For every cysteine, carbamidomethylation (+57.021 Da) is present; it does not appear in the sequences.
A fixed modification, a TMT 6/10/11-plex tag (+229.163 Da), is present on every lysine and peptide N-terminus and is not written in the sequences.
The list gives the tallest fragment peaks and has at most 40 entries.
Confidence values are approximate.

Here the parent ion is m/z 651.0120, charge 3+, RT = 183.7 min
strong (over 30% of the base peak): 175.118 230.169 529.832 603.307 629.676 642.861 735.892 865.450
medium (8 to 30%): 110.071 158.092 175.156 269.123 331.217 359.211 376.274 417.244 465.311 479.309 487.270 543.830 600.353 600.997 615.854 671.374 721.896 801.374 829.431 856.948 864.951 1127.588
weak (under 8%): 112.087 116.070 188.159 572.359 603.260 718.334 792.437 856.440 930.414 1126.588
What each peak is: 629.676: p-CH4SO 3+, 603.307: y5, 175.118: y1, 230.169: whole tag, 487.270: b2, 359.211: b1, 479.309: b4 2+, 331.217: a1, 417.244: y3, 600.353: b3, 543.830: b5 2+, 801.374: y7-CH4SO, 158.092: y1-NH3, 930.414: y8-CH4SO, 112.087: imm R-NH3, 572.359: a3, 718.334: y6
Top candidate: EQIKEM(+15.99)DGELER (high, 99%)
Calculated mass: 1950.0134 Da; Intensity explained: 56%; Bond coverage: 9 of 11; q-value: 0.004; From protein: Uncharacterized protein (CHLRE_04g217914v5, A0A2K3DTF4); Location: 967-978; Order not shown by the fragments: G8-E9, L10-E11

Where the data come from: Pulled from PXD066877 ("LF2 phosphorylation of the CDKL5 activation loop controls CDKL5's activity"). The sample was sourced from Chlamydomonas reinhardtii. Conditions of this sample: method: TMT 6-plex, Q Exactive Plus. The sample was digested using trypsin. Fragmentation technique: HCD.